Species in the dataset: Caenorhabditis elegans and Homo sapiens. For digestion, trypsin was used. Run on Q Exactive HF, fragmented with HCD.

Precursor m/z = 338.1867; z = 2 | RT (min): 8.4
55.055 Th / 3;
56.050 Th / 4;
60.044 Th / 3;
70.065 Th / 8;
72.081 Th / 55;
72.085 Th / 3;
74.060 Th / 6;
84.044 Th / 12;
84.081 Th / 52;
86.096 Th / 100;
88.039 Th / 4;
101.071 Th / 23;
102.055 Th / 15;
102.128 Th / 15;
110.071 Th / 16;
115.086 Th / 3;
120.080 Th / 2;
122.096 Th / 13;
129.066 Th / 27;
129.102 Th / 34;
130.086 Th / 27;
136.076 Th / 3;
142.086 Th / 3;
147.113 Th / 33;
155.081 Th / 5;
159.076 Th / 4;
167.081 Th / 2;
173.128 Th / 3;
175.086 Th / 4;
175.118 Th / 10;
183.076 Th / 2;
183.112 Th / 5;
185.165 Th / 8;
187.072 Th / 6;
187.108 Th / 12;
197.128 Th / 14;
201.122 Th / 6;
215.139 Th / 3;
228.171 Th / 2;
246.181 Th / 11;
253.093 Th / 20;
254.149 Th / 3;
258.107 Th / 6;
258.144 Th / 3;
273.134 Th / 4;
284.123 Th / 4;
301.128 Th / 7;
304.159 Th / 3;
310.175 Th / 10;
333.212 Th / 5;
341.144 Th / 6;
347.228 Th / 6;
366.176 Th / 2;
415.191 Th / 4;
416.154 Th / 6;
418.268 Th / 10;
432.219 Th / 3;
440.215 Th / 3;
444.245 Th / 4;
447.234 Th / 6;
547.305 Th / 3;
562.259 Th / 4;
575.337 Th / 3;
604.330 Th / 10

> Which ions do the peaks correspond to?
y1+ +K 147.113
y2+ +V 246.181
y3+ +T 347.228
y4+ +A 418.268
y5+ +E 547.305
y6+ +G 604.330
b2+ +AG 129.066
b3+ +E 258.107
y1-H2O+ 129.102
y1-NH3+ 130.086
y2-H2O+ 228.171
y4-NH3++ 201.122
a2+ 101.071
Imm-V 72.081
Imm-T 74.060
Imm-E-H2O 84.044
Imm-K-NH3 84.081
Imm-E 102.055

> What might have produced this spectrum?
AGEATVK
Estimated confidence: near certain

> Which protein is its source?
Large ribosomal subunit protein bL9m (MRPL9, Q9BYD2, Homo sapiens), residues 159 to 165.

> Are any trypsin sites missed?
No.

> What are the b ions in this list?
b2 and b3.